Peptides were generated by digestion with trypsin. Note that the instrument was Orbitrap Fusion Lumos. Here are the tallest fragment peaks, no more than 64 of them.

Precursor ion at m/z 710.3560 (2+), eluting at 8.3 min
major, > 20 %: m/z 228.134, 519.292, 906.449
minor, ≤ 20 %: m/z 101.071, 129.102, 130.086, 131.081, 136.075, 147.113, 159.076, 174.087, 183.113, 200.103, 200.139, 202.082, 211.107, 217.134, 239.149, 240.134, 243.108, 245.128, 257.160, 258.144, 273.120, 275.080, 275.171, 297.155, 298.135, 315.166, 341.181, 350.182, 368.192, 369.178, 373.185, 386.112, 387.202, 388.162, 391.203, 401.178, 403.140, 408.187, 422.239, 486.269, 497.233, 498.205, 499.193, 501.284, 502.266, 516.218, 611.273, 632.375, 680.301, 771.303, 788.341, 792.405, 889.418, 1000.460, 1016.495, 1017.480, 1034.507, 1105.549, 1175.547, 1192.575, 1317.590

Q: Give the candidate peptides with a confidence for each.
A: LNSAQNC[+57.0215]LPFQK
Confidence: confident

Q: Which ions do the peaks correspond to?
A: imm. Q = 101.071; y1-18 = 129.102; y1-17 = 130.086; int. SA-28 = 131.081; y1 = 147.113; int. SA = 159.076; int. NS-28 = 174.087; int. AQ = 200.103; a2 = 200.139; int. NS = 202.082; b2-17 = 211.107; int. PF-28 = 217.134; b2 = 228.134; int. QN = 243.108; int. PF = 245.128; y2-18 = 257.160; y2-17 = 258.144; int. NSA = 273.120; int. NC[+57.0215] = 275.080; y2 = 275.171; b3-18 = 297.155; b3 = 315.166; b4-18 = 368.192; b4-17 = 369.178; int. PFQ = 373.185; int. NC[+57.0215]L = 388.162; int. NSAQ = 401.178; int. QNC[+57.0215] = 403.140; y3 = 422.239; int. LPFQ = 486.269; b5-17 = 497.233; y4-18 = 501.284; y4-17 = 502.266; y4 = 519.292; b6-17 = 611.273; y5 = 632.375; b7-17 = 771.303; b7 = 788.341; y6 = 792.405; y7-17 = 889.418; y7 = 906.449; y8-17 = 1017.480; y8 = 1034.507; y9 = 1105.549; y10-17 = 1175.547; y10 = 1192.575